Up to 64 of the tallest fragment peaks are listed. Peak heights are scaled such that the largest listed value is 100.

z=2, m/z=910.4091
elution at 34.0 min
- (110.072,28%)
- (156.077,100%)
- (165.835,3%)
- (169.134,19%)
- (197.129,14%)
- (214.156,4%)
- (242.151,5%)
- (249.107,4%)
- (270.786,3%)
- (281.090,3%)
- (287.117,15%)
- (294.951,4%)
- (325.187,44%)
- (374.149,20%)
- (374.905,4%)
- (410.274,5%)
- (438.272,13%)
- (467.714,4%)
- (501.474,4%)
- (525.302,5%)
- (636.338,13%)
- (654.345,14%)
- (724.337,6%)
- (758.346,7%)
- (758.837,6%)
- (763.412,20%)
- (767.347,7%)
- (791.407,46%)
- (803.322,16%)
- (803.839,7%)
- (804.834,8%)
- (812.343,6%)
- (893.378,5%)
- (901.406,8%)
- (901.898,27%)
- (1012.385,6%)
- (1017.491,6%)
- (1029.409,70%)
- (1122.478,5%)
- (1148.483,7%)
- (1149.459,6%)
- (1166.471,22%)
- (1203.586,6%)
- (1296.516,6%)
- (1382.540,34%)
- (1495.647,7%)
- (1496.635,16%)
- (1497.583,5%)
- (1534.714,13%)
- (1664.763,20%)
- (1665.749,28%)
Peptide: PVQLSEHPEWNESMH - 0.99
Formula: C79H114N22O26S | Calculated monoisotopic mass: 1818.7995 Da | Mass error: +2.3 ppm | Share of listed intensity explained: 83% | Cleavages seen: 11 of 14 | Organism: Homo sapiens | Residues the ladder does not order: P1-V2, P8-E9, N11-E12
Fragment matches: 156.077 = y1, 1029.409 = y8, 791.407 = b7, 325.187 = b3, 1382.540 = y11, 110.072 = imm. H, 901.898 = parent-NH3^2, 1166.471 = y9, 1664.763 = b14, 374.149 = y3, 763.412 = a7, 169.134 = a2, 803.322 = y6, 287.117 = y2, 197.129 = b2, 654.345 = b6, 438.272 = b4, 636.338 = b6-H2O, 901.406 = parent-H2O^2, 767.347 = b13^2, 803.839 = y13-NH3^2, 1495.647 = y12, 758.346 = b13-H2O^2, 812.343 = y13^2, 758.837 = b13-NH3^2, 1012.385 = y8-NH3, 1203.586 = b10, 1017.491 = b9, 1149.459 = y9-NH3, 525.302 = b5, 410.274 = a4, 242.151 = internal-QL, 214.156 = internal-QL-CO

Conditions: Organism of origin: Homo sapiens. The fragmentation method was HCD.